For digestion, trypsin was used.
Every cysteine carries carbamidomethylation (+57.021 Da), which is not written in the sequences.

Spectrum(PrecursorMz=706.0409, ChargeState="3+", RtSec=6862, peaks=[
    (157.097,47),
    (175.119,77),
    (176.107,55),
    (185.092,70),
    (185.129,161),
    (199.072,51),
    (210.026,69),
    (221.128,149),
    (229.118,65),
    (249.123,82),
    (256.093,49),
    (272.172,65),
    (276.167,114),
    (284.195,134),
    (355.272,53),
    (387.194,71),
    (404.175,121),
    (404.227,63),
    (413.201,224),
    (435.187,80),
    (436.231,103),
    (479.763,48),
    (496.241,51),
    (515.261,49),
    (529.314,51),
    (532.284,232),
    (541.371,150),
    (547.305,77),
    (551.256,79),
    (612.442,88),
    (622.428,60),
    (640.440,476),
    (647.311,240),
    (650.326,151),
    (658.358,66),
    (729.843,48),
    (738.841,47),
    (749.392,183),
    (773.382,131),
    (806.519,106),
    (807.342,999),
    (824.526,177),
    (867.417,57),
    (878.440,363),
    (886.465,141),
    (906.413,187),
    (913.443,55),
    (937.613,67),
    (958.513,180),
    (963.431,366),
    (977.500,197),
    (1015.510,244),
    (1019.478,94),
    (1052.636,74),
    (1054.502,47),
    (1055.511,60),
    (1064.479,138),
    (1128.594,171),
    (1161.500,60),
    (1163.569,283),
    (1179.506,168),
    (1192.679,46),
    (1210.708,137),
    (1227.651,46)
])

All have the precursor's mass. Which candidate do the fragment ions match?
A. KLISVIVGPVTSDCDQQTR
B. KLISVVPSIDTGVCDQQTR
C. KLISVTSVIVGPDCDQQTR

Which one? B, KLISVVPSIDTGVCDQQTR.

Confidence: almost certain
Fragment annotation: y1 (175.119), y2 (276.167), y3 (404.227), y4 (532.284), y5 (647.311), y6 (807.342), y6^2 (404.175), y7 (906.413), y8 (963.431), y9 (1064.479), y10 (1179.506), y13^2 (738.841), b3 (355.272), b5 (541.371), b6 (640.440), b8 (824.526), b9 (937.613), b10 (1052.636), b12 (1210.708), y4-NH3 (515.261), y10-H2O (1161.500), y13-H2O^2 (729.843), b6-H2O (622.428), b8-H2O (806.519), a6 (612.442), internal GV (157.097), internal PS (185.092), internal ID (229.118), internal PSID (413.201)